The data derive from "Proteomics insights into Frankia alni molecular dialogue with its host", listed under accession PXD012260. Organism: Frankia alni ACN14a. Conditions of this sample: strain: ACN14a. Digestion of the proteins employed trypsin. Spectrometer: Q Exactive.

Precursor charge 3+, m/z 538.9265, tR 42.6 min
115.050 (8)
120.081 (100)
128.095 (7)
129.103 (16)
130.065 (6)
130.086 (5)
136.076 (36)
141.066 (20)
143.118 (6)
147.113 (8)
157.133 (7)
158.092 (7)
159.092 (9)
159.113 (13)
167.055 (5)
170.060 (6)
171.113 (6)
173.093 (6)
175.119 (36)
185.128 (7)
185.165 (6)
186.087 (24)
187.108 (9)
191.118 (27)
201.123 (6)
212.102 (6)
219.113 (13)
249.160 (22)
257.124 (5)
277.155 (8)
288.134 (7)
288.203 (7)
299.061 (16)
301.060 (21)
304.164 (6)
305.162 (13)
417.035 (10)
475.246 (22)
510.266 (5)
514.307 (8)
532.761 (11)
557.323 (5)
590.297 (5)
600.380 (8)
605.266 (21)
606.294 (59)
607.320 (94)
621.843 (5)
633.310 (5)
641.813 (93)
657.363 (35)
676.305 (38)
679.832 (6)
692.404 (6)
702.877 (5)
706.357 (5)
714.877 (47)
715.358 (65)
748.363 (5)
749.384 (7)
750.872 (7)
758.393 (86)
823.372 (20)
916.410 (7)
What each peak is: 175.119 y1 +R, 510.266 y4 +TSF, 607.320 y5 +P, 304.164 y5++, 475.246 y8++ +RAD, 532.761 y9++ +D, 606.294 y10++ +F, 641.813 y11++ +A, 750.872 y13++ +AF, 115.050 b2 +GG, 186.087 b3 +A, 305.162 y2-NH3, 590.297 y5-NH3, 158.092 a3, 191.118 internal-AF-CO, 219.113 internal-AF, 120.081 immonium F
Candidates: {"GGAFAFDRADPTSFR": "secure, 99%"}
Modifications: none
Matched intensity: 44%
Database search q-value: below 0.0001
Protein match: Tyrosinase (Monophenol monooxygenase) (FRAAL0531, Q0RT95)
Position in protein: 150-164
Species: Frankia alni
Precursor neutral mass: 1613.758 Da